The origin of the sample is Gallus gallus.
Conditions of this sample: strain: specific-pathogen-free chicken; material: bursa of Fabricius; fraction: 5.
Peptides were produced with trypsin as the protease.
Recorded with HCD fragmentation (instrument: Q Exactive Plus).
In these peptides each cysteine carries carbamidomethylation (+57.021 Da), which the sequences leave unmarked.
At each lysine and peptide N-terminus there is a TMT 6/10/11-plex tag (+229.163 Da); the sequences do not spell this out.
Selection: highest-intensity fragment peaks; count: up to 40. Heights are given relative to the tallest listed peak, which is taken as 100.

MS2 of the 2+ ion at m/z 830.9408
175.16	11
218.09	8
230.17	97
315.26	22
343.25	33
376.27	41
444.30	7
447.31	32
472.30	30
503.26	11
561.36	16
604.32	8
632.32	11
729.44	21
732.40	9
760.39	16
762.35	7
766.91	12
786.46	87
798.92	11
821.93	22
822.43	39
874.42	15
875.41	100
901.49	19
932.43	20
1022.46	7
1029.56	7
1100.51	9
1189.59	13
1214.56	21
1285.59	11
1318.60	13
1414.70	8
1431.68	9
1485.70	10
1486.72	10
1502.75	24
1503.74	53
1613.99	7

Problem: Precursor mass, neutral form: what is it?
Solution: 1659.867 Da, which is the difference m/z − 1.00728 multiplied by 2.

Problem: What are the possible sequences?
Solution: LECQN[Deamidated]GPANAK, 99%

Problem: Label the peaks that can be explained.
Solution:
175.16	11 n/a
218.09	8 n/a
230.17	97 tag ion
315.26	22 a1
343.25	33 b1
376.27	41 y1
444.30	7 a2
447.31	32 y2
472.30	30 b2
503.26	11 n/a
561.36	16 y3
604.32	8 a3
632.32	11 b3
729.44	21 y5
732.40	9 n/a
760.39	16 b4
762.35	7 n/a
766.91	12 n/a
786.46	87 y6
798.92	11 n/a
821.93	22 prec-H2O^2
822.43	39 prec-NH3^2
874.42	15 n/a
875.41	100 b5
901.49	19 y7
932.43	20 b6
1022.46	7 n/a
1029.56	7 y8
1100.51	9 b8
1189.59	13 y9
1214.56	21 b9
1285.59	11 b10
1318.60	13 y10
1414.70	8 n/a
1431.68	9 n/a
1485.70	10 n/a
1486.72	10 n/a
1502.75	24 n/a
1503.74	53 n/a
1613.99	7 n/a

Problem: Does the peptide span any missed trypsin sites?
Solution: It has none.